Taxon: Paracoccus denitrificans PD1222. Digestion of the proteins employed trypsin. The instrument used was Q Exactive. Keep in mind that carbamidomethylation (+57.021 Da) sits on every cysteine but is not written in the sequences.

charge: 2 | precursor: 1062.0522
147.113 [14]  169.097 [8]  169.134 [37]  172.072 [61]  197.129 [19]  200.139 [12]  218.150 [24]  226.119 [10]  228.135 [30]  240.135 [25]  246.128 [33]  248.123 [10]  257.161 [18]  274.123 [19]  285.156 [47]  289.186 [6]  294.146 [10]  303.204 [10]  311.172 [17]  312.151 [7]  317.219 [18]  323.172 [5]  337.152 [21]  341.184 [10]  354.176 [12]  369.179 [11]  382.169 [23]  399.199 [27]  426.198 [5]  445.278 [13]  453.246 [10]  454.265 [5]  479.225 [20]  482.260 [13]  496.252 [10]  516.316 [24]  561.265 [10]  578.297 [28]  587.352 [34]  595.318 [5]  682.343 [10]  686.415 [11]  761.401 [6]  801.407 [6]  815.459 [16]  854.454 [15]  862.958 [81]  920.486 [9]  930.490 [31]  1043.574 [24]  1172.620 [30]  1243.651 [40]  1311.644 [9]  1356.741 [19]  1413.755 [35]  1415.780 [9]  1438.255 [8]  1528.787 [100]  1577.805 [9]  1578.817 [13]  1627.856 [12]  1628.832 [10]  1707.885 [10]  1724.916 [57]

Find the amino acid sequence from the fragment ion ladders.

The precursor ion at m/z 1062.0522 carries charge 2+, so its neutral mass is 2122.090 Da.

y series, reading in from the C-terminus, initial value water plus a proton (19.018):
y1 147.113: +128.095 = K
y2 218.150: +71.037 = A
y3 317.219: +99.069 = V
y4 445.278: +128.059 = Q
y5 516.316: +71.038 = A
y6 587.352: +71.036 = A
y7 686.415: +99.063 = V
y8 815.459: +129.044 = E
y9 930.490: +115.031 = D
y10 1043.574: +113.084 = L/I
y11 1172.620: +129.046 = E
y12 1243.651: +71.031 = A
y13 1356.741: +113.090 = L/I
y14 1413.755: +57.014 = G
y15 1528.787: +115.032 = D
y16 1627.856: +99.069 = V
y17 1724.916: +97.060 = P
From the final y ion to the whole peptide (MH+): 398.18 = an unread stretch

b-ion series, N-terminus onward, starting at 1.007 (a proton):
b2 172.072: +171.065 = maybe G + N; order not shown
b3 285.156: +113.084 = L/I
b4 399.199: +114.043 = N
b5 496.252: +97.053 = P
b6 595.318: +99.066 = V

From these steps alone: [171.065]LNPVDGLAELDEVAAQVAK. Each L may be isoleucine.

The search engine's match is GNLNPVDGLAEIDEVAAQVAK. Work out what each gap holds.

171.065: GN, 171.064 by calculation
Peptide mass: 2122.091 Da (calculated).

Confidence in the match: secure
Matched peaks:
mz,ion
147.113,y1
218.150,y2
317.219,y3
445.278,y4
516.316,y5
587.352,y6
686.415,y7
815.459,y8
930.490,y9
1043.574,y10
1172.620,y11
1243.651,y12
1356.741,y13
1413.755,y14
1528.787,y15
1627.856,y16
1724.916,y17
862.958,y17++
172.072,b2
285.156,b3
399.199,b4
496.252,b5
595.318,b6
200.139,y2-H2O
1707.885,y17-NH3
382.169,b4-NH3
479.225,b5-NH3
578.297,b6-NH3
257.161,a3
169.134,int(PV-CO)
197.129,int(PV)
228.135,int(NL)
311.172,int(NPV)
369.179,int(PVDG)
426.198,int(NPVD)
482.260,int(PVDGL)